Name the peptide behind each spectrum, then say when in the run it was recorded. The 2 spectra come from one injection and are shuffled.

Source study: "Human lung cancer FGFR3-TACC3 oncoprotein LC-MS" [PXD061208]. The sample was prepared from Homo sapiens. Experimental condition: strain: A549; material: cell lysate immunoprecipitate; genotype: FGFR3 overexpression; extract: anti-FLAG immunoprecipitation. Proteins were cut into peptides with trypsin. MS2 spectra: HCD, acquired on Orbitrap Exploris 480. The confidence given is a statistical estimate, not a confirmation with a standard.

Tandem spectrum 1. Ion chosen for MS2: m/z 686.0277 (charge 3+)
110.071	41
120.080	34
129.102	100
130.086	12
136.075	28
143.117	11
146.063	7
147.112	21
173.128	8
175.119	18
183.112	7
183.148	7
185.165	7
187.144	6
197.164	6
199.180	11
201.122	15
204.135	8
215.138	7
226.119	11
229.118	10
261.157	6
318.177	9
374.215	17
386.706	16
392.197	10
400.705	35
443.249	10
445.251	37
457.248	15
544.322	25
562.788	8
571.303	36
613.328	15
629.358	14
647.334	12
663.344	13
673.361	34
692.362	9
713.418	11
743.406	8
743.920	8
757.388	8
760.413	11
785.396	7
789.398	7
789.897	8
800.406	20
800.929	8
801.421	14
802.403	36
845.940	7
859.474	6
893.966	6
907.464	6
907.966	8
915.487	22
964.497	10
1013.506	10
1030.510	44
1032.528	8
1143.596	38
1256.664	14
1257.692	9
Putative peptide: KNFSVSHLLDLEEVAAAGR - 99%
Labelled peaks:
ion	m/z
y1	175.119
y4	374.215
y5	445.251
y6	544.322
y7	673.361
y8	802.403
y9	915.487
y10	1030.510
y11	1143.596
y17²⁺	907.464
y18²⁺	964.497
b6	663.344
b7	800.406
b7²⁺	400.705
b8²⁺	457.248
b10²⁺	571.303
b12²⁺	692.362
b2-NH3	226.119
b7-NH3²⁺	392.197
b10-NH3²⁺	562.788
int. LD-CO	201.122
int. LD	229.118
H immonium	110.071
F immonium	120.080
y17²⁺ iso1	907.966
RT: 43.6 min

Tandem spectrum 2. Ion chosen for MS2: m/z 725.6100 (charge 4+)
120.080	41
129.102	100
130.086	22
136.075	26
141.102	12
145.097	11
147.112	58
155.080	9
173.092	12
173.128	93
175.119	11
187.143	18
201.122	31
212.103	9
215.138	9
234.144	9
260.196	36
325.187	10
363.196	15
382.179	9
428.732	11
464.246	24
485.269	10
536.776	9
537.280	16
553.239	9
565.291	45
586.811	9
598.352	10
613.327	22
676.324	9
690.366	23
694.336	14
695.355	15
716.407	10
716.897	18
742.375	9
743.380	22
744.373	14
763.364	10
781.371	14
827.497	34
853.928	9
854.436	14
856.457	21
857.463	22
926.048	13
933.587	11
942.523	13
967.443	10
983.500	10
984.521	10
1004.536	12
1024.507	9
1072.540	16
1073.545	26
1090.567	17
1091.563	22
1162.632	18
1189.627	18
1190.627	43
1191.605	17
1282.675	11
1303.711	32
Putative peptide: KVEQLQQEYTEMKALLDASETTSTR - 99%
Labelled peaks:
ion	m/z
y1	175.119
y3	363.196
y4	464.246
y5	565.291
y6	694.336
y7	781.371
y9	967.443
b4	485.269
b5	598.352
b8	983.500
b14²⁺	853.928
b17²⁺	1024.507
y6-H2O	676.324
y7-H2O	763.364
y7-H2O²⁺	382.179
Y immonium	136.075
b14²⁺ iso1	854.436
RT: 45.4 min